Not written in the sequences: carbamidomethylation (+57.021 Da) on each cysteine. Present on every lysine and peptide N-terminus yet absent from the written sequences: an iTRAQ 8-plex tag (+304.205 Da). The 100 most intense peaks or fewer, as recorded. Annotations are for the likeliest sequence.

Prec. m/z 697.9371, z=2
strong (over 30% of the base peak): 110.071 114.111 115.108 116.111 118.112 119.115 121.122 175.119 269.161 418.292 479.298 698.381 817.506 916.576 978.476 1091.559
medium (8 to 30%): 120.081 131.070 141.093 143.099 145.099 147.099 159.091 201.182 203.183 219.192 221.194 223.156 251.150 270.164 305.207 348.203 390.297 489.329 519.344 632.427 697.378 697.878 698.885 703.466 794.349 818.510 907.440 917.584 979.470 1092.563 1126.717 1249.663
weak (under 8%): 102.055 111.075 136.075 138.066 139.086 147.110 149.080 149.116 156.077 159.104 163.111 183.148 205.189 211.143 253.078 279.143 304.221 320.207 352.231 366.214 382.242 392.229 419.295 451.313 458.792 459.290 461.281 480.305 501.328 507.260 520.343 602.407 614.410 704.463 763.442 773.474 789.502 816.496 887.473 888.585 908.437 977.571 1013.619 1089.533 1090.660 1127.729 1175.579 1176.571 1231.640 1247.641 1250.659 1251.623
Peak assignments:
- 110.07: H immonium
- 269.16: y2
- 418.29: b1
- 118.11: reporter ion
- 114.11: reporter ion
- 817.51: b5
- 115.11: reporter ion
- 116.11: reporter ion
- 916.58: b6
- 119.12: reporter ion
- 479.30: y4
- 121.12: reporter ion
- 917.58: b6 iso1
- 703.47: b4
- 251.15: y2-H2O
- 632.43: b3
- 818.51: b5 iso1
- 519.34: b2
- 348.20: internal PLH
- 1126.72: b8
- 270.16: y2 iso1
- 390.30: a1
- 1127.73: b8 iso1
- 419.30: b1 iso1
- 480.31: y4 iso1
- 501.33: b2-H2O
- 382.24: y3
- 183.15: internal PL-CO
- 614.41: b3-H2O
- 211.14: internal PL
- 763.44: y7
- 888.59: a6
- 1013.62: b7
- 111.08: H immonium iso1
- 520.34: b2 iso1
- 977.57: y9
Proposed peptide: ITIANVPLHL
Reliability: 0.99
Other candidates: none close
Modifications: only the fixed ones
Formula: C58[13C]7H111N16[15N]O16
Precursor error: -0.2 ppm
Intensity explained: 57%
Backbone bonds with an ion: 8 of 9
Precursor neutral mass: 1393.860 Da

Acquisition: The sample is from Penaeus vannamei. Sample conditions: material: hepatopancreas; treatment: white spot syndrome virus infection; time: 12 h post infection. Protease used: trypsin. Spectra were acquired on Q Exactive HF.